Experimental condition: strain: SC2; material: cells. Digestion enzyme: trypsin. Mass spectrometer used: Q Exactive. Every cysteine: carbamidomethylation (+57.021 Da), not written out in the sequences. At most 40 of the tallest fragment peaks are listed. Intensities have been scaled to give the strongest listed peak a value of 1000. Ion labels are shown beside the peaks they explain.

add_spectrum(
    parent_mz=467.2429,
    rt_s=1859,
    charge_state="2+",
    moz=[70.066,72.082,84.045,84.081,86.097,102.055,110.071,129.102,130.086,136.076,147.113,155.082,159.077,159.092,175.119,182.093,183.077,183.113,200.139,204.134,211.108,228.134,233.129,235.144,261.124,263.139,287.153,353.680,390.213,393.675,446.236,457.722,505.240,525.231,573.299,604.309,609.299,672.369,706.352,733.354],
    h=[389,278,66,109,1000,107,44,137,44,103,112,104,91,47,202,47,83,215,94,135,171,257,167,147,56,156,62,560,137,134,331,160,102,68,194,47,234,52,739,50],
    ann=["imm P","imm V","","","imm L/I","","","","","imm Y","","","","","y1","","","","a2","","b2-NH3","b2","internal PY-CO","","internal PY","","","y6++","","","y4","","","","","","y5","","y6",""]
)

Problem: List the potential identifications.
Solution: INPYGVDR (98%)
Another precursor seems to contribute: QAEVDWGK [z=2] - y1 = 147.113, y2 = 204.134, y3 = 390.213, y4 = 505.240, y5 = 604.309, y6 = 733.354